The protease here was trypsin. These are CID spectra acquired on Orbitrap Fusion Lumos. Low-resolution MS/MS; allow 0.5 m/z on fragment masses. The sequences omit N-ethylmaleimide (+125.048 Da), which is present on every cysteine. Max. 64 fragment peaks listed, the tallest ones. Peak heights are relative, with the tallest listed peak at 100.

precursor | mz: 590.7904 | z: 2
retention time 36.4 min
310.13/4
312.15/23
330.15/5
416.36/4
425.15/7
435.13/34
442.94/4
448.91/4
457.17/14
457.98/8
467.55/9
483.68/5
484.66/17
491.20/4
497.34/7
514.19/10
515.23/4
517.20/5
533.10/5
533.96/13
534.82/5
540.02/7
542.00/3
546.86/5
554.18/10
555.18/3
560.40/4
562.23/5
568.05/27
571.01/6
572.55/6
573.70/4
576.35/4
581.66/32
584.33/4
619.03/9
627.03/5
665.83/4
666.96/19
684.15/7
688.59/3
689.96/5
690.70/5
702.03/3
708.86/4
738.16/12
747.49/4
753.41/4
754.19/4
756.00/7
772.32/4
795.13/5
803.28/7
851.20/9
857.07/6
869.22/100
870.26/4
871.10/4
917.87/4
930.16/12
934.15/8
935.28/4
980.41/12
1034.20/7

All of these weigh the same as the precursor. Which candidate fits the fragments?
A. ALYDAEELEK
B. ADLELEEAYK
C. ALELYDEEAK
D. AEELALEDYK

Answer: D

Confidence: firm, 99%
What each peak is: y2 = 310.13 | y4 = 554.18 | y5 = 666.96 | y6 = 738.16 | y7 = 851.20 | y8 = 980.41 | b3 = 330.15 | b4 = 442.94 | b5 = 514.19 | b9 = 1034.20 | b3-18 = 312.15 | precursor-18^2 = 581.66 | b5 M+1 = 515.23